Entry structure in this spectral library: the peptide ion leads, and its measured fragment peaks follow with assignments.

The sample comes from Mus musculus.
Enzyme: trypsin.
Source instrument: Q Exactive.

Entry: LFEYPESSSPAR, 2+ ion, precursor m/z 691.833
[101.072, 2.0]
[102.055, 3.0] <imm(E)>
[110.072, 3.0]
[114.128, 4.0]
[120.081, 20.0] <imm(F)>
[129.102, 5.0]
[136.076, 12.0] <imm(Y)>
[143.118, 2.0]
[147.113, 2.0]
[175.119, 4.0] <y1>
[185.165, 2.0]
[199.108, 2.0] <int PE-CO>
[204.135, 2.0]
[227.102, 3.0] <int PE>
[233.165, 43.0] <a2>
[247.108, 4.0]
[249.124, 2.0] <int FE-CO>
[261.160, 46.0] <b2>
[265.118, 5.0] <int EY-CO>
[272.169, 2.0]
[277.118, 10.0] <int FE>
[279.133, 5.0]
[293.113, 3.0] <int EY>
[343.208, 2.0] <y3>
[362.208, 2.0] <a3>
[390.202, 30.0] <b3>
[406.699, 2.0] <y8-H2O 2+>
[415.704, 18.0] <y8 2+>
[430.238, 3.0] <y4>
[440.183, 5.0] <int FEY>
[450.249, 1.0]
[497.237, 7.0] <y9 2+>
[517.274, 3.0] <y5>
[525.271, 3.0] <a4>
[553.267, 2.0] <b4>
[600.970, 1.0]
[604.306, 11.0] <y6>
[733.347, 7.0] <y7>
[813.383, 2.0] <y8-NH3>
[830.400, 100.0] <y8>
[832.402, 4.0]
[836.898, 3.0]
[900.945, 3.0]
[993.463, 21.0] <y9>
[995.462, 2.0]
[1104.480, 3.0]
[1122.510, 24.0] <y10>
[1124.500, 2.0]
[1269.570, 4.0] <y11>
Conf.: very strong

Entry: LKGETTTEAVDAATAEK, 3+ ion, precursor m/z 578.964
[129.102, 27.0] <y1-H2O>
[130.086, 4.0] <y1-NH3>
[143.118, 11.0] <int AV-CO>
[147.113, 8.0] <y1>
[159.077, 6.0] <int GE-CO>
[171.113, 5.0] <int AV>
[173.092, 5.0] <int AT>
[185.092, 4.0] <int TT-H2O>
[187.072, 6.0] <int GE>
[201.087, 4.0] <int EA>
[203.103, 6.0] <int TT>
[215.103, 6.0] <int VD>
[221.128, 3.0]
[231.096, 5.0] <int ET>
[242.187, 4.0] <b2>
[258.145, 6.0] <y2-H2O>
[276.156, 6.0] <y2>
[286.138, 6.0] <int AVD>
[302.134, 5.0] <int TEA>
[341.146, 4.0]
[347.192, 10.0] <y3>
[357.193, 4.0] <b7-H2O 2+>
[412.713, 5.0]
[421.716, 5.0] <b8-H2O 2+>
[428.251, 4.0] <b4>
[430.720, 6.0] <b8 2+>
[448.238, 19.0] <y4>
[466.239, 4.0] <b9 2+>
[486.313, 6.0]
[519.278, 22.0] <y5>
[529.293, 4.0] <b5>
[559.237, 3.0]
[590.315, 28.0] <y6>
[612.335, 4.0] <b6-H2O>
[630.346, 8.0] <b6>
[687.336, 4.0] <y7-H2O>
[705.341, 100.0] <y7>
[707.344, 4.0]
[713.382, 8.0] <b7-H2O>
[731.400, 8.0] <b7>
[770.924, 4.0]
[804.409, 30.0] <y8>
[818.392, 3.0]
[842.431, 5.0] <b8-H2O>
[860.435, 24.0] <b8>
[875.447, 21.0] <y9>
[913.455, 6.0] <b9-H2O>
[931.472, 36.0] <b9>
[933.479, 3.0]
[1004.490, 7.0] <y10>
Conf.: very strong